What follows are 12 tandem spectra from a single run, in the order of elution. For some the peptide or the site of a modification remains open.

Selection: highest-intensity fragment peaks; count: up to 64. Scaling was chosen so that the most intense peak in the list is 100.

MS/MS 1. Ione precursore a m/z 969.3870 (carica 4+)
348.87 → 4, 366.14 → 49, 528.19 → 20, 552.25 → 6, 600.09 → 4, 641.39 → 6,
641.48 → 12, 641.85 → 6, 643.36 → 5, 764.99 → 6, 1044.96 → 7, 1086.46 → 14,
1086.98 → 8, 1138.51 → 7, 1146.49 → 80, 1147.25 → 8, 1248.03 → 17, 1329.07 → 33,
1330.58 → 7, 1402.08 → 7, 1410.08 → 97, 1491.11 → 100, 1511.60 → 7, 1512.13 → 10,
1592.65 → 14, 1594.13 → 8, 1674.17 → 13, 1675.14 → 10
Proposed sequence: no reliable match

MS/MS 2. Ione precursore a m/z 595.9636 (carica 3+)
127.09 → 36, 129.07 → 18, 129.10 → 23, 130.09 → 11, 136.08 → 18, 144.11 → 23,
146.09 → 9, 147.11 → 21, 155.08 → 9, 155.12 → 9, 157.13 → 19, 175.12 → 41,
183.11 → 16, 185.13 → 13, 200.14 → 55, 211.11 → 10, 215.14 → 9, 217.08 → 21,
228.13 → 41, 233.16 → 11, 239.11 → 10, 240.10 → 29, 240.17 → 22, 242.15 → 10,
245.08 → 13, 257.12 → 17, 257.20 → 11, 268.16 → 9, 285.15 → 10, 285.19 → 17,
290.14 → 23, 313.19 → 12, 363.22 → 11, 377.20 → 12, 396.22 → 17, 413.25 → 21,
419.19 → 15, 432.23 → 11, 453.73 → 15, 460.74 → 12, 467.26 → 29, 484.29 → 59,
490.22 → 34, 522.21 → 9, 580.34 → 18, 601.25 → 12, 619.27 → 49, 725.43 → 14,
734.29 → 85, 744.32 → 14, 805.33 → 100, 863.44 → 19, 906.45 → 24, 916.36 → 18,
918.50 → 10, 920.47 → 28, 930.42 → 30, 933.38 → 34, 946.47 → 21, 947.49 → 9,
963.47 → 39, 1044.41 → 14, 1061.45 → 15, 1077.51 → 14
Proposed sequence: unknown

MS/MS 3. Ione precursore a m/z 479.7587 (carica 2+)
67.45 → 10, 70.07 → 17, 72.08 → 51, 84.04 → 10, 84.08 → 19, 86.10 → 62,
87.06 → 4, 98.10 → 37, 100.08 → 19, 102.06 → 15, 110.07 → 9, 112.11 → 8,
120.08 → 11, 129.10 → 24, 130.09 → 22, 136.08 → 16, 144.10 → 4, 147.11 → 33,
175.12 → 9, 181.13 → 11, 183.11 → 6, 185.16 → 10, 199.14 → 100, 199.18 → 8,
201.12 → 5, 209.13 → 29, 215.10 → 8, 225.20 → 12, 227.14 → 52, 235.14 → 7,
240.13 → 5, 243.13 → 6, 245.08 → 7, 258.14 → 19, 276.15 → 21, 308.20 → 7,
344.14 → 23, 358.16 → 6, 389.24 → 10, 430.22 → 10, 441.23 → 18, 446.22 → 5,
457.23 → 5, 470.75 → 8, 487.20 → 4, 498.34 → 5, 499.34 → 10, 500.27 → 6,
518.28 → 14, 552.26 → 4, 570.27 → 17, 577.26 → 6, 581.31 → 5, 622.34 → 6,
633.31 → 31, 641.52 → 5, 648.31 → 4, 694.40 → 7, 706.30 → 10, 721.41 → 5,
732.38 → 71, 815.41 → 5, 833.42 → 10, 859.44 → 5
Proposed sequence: RHFELEK, 60%
Fragment matches:
84.04,imm. E-H2O
84.08,imm. K-NH3
86.10,imm. L/I
102.06,imm. E
110.07,imm. H
120.08,imm. F
129.10,y1-H2O
130.09,y1-NH3
147.11,y1
258.14,y2-H2O
276.15,y2
389.24,y3
441.23,b3
470.75,precursor-H2O 2+
500.27,y4-H2O
518.28,y4
552.26,b4-H2O
570.27,b4

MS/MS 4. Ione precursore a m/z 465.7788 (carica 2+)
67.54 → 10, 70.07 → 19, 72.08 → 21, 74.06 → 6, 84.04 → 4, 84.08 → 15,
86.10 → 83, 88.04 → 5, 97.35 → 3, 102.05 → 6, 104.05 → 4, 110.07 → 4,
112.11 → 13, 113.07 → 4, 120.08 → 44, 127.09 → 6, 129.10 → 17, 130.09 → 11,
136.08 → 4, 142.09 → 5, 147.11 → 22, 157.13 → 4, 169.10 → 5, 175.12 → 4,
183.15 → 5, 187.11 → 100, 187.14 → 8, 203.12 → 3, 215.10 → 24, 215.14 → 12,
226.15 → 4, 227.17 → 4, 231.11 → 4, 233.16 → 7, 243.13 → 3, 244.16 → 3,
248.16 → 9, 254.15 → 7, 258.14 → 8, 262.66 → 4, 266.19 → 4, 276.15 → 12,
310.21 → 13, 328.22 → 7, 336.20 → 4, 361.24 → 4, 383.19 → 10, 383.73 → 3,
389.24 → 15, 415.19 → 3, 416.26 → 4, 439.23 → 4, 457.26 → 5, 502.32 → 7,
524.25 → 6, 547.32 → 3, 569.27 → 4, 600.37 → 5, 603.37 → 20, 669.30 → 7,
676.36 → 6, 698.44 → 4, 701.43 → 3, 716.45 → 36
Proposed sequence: VDILTELK, 40%; alternatively VDILTLEK, 5%
The peaks leave doubt about the order of one residue pair.
Fragment matches (top candidate):
72.08,imm. V
74.06,imm. T
84.04,imm. E-H2O
84.08,imm. K-NH3
86.10,imm. L/I
88.04,imm. D
102.05,imm. E
129.10,y1-H2O
130.09,y1-NH3
147.11,y1
187.11,a2
187.14,LT-CO internal
215.10,b2
215.14,LT internal
227.17,IL internal
243.13,EL internal
310.21,ILT-H2O internal
328.22,ILT internal
389.24,y3
457.26,precursor-NH3 2+
603.37,y5
698.44,y6-H2O
716.45,y6

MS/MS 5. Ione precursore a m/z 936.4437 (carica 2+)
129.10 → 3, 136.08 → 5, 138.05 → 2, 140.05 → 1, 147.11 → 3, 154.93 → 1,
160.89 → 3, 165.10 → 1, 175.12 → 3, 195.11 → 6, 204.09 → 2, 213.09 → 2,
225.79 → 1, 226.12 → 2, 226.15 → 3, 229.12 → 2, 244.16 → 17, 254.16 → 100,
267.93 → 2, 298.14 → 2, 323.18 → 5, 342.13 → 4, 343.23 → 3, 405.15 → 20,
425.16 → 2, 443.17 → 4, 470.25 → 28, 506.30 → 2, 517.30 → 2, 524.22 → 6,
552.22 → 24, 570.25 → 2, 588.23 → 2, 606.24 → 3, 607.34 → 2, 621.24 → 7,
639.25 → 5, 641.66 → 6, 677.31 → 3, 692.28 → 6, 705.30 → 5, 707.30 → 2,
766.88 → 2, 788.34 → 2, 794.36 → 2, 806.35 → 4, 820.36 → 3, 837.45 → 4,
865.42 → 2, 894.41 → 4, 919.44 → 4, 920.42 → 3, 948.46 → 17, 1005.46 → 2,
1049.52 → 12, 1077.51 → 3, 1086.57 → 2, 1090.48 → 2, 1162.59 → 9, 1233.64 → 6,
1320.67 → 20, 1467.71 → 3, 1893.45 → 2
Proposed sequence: unidentified

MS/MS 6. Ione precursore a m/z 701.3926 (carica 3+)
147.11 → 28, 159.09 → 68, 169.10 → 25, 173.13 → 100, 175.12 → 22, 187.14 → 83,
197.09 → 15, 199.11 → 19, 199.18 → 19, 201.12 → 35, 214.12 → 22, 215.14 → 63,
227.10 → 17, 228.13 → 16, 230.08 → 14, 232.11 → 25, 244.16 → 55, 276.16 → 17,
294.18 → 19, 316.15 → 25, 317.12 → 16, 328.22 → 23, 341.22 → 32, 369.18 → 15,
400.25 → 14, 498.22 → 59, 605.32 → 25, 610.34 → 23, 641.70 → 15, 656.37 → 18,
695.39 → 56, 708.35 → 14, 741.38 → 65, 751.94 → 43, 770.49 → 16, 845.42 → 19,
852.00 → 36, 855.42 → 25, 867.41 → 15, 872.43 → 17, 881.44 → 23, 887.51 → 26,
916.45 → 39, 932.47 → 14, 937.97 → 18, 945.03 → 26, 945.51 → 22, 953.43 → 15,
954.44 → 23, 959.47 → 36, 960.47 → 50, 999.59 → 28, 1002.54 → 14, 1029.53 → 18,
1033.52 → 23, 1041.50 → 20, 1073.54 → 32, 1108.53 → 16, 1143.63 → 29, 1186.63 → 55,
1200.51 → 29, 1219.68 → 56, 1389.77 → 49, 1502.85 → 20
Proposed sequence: unassigned

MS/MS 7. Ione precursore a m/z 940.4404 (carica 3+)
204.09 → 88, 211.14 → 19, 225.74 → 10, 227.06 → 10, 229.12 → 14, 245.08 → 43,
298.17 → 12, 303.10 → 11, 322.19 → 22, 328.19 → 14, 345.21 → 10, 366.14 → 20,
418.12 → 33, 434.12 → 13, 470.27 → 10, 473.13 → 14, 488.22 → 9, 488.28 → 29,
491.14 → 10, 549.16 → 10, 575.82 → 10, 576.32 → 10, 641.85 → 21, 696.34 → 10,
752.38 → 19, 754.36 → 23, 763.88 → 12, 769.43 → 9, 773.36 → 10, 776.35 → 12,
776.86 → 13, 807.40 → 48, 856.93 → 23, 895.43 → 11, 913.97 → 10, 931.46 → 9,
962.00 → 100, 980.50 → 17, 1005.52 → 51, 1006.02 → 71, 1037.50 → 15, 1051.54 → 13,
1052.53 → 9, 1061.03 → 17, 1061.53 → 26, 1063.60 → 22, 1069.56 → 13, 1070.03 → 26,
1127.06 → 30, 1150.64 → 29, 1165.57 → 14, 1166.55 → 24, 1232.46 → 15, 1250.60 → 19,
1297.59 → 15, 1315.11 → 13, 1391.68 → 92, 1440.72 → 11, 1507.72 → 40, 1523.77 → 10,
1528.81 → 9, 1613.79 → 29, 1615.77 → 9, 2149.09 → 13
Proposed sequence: unidentified

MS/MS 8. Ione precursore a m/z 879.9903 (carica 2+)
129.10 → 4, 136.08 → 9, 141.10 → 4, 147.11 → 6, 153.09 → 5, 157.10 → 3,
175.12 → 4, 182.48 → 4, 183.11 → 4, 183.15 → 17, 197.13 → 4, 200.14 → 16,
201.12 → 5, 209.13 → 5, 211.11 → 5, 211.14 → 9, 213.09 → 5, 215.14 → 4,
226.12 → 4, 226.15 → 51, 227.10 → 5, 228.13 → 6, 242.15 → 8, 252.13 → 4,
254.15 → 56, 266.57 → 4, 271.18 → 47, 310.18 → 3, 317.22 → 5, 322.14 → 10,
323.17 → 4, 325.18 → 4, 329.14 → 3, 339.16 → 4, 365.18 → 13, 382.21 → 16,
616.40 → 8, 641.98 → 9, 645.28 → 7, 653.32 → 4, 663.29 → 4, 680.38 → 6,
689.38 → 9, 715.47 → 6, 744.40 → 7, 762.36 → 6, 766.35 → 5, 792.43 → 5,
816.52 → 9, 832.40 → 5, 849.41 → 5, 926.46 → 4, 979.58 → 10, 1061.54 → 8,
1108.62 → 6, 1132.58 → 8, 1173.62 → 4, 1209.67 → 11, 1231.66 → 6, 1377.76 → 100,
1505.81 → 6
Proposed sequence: no confident match

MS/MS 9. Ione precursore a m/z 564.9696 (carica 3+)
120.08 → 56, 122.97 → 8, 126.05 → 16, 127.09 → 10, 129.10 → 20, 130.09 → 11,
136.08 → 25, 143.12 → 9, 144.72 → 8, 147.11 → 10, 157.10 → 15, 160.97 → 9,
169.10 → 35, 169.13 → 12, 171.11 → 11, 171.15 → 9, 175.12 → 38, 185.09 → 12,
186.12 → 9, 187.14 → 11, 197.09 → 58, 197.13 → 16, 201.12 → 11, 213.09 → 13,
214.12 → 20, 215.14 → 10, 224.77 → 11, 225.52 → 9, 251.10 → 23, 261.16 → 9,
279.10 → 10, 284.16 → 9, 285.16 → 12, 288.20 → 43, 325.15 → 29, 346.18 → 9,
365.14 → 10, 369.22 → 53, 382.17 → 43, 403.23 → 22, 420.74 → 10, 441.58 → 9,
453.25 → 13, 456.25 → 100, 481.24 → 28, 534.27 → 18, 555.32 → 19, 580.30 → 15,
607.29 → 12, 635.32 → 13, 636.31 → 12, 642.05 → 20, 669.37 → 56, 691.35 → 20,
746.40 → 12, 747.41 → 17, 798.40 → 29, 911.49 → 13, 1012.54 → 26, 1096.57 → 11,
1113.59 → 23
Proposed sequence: unidentified

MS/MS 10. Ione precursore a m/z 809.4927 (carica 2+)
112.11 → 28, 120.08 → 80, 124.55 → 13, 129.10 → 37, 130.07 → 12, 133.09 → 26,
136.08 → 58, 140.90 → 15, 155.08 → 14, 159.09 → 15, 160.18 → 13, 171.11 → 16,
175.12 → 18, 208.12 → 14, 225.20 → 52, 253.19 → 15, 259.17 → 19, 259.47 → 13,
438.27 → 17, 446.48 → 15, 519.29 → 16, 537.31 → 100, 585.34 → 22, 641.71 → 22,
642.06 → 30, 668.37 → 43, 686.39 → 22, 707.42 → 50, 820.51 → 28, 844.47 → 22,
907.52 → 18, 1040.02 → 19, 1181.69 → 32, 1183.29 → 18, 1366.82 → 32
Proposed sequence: not identified

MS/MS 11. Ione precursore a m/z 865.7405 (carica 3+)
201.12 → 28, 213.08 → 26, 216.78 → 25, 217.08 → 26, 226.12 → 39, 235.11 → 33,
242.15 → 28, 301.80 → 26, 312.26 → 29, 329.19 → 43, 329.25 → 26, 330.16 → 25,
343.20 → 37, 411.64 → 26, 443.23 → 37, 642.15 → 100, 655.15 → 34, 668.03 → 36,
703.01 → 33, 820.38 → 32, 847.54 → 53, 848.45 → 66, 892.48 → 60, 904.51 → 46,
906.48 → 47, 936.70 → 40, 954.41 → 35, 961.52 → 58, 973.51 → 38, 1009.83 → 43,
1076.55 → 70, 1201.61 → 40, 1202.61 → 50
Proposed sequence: not identified

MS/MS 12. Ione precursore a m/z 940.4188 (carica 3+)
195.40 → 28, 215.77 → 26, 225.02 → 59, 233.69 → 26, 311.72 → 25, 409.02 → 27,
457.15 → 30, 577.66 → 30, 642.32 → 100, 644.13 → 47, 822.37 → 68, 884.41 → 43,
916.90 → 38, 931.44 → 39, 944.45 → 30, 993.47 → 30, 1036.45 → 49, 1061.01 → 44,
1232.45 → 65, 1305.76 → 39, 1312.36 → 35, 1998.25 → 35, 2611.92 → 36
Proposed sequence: none found

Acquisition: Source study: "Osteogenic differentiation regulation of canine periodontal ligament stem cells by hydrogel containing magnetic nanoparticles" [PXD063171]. Taxon: Canis lupus lupus. Recorded for this sample: material: periodontal ligament stem cells. Proteins were digested with trypsin. The mass spectrometer was Q Exactive.